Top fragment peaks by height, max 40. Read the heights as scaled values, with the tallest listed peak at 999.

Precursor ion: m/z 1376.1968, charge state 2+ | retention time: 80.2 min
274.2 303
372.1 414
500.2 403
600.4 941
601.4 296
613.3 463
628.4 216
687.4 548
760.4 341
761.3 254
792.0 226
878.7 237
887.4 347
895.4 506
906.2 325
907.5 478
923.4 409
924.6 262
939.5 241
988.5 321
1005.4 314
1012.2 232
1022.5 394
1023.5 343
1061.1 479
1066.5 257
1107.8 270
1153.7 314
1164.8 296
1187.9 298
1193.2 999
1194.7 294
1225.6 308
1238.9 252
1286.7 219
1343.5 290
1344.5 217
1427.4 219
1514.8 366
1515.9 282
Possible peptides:
1) NEQQLFYVSQPGSSVVTSLSPGEAVK (fairly confident, 90%)
Calculated monoisotopic mass: 2750.3763 Da
Error: +1.0 ppm
Matched intensity: 45%
Cleavages seen: 11 of 25
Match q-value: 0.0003
Taxon: Mus musculus
Measured neutral mass: 2750.379 Da
Fragment matches:
372.1,b3
500.2,b4
600.4,y6
601.4,y6 isotope
613.3,b5
628.4,y13-H2O++
687.4,y7
760.4,b6
887.4,y9
923.4,b7
924.6,b7 isotope
988.5,y10
1005.4,b8-NH3
1022.5,b8
1514.8,y16
1515.9,y16 isotope

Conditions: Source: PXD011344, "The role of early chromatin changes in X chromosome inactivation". The sample originates from Mus musculus. Proteins were subjected to digestion with trypsin. Instrument = Orbitrap Fusion; fragmentation = HCD. Fragment tolerance: 0.5 m/z.